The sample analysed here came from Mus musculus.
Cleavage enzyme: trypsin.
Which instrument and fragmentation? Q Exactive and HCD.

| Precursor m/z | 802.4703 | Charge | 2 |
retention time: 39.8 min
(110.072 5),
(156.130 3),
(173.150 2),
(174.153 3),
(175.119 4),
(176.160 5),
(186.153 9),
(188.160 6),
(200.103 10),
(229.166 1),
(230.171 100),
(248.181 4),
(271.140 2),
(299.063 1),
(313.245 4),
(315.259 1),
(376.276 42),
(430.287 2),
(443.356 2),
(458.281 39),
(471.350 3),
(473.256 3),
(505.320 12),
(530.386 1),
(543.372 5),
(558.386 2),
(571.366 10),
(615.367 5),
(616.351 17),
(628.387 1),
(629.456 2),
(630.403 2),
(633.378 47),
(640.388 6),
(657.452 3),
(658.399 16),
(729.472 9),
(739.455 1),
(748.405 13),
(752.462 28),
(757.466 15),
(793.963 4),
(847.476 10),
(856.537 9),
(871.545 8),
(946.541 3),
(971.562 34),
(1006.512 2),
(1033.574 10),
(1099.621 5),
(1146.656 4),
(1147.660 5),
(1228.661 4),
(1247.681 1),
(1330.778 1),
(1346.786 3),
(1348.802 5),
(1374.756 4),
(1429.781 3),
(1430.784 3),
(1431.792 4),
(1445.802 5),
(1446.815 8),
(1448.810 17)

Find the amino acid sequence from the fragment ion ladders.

Charge 2+ and m/z 802.4703 put the neutral mass of the precursor at 1602.926 Da.

y series read C-terminus first; origin at water plus a proton (19.018):
y1 376.276: +357.258 = K(+229.16)
y2 505.320: +129.044 = E
y3 633.378: +128.058 = Q
y4 748.405: +115.027 = D
y5 847.476: +99.071 = V
y6 946.541: +99.065 = V
y7 1033.574: +87.033 = S
y8 1146.656: +113.082 = L/I
Taking the last y ion from MH+ leaves 457.28 = a gap that could be D + L/I, or E + V, after taking off the terminal +229.16

For the b series, read from the N-terminus and start from a proton (1.007):
b? 458.281: +457.274 = a gap that could be D + L/I, or E + V, or M + P, after taking off the terminal +229.16
b? 571.366: +113.085 = L/I
b? 658.399: +87.033 = S
b? 757.466: +99.067 = V
b? 856.537: +99.071 = V
b? 971.562: +115.025 = D
b? 1099.621: +128.059 = Q
b? 1228.661: +129.040 = E
Remainder from the last b ion to MH+ minus water: 357.26 = K(+229.16)

Result: <gap 457.274>LSVVDQEK[TMT6plex], incomplete where a mass is shown. Leu and Ile weigh the same, so both are written L.

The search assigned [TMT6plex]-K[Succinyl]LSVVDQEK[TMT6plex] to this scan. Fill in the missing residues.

- [TMT6plex]-K[Succinyl]: calculated 457.274, observed 457.274
Calculated mass 1602.923 Da; observed 1602.926 Da.

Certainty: highly likely
Fragment annotation: intact tag 230.171; y1 376.276; a1 430.287; b1 458.281; y2 505.320; a2 543.372; b2 571.366; y3-18 615.367; y3-17 616.351; a3 630.403; y3 633.378; b3-18 640.388; b3 658.399; a4 729.472; b4-18 739.455; y4 748.405; b4 757.466; prec-17^2 793.963; y5 847.476; b5 856.537; y6 946.541; b6 971.562; y7 1033.574; b7 1099.621; y8 1146.656; y8 iso1 1147.660; b8 1228.661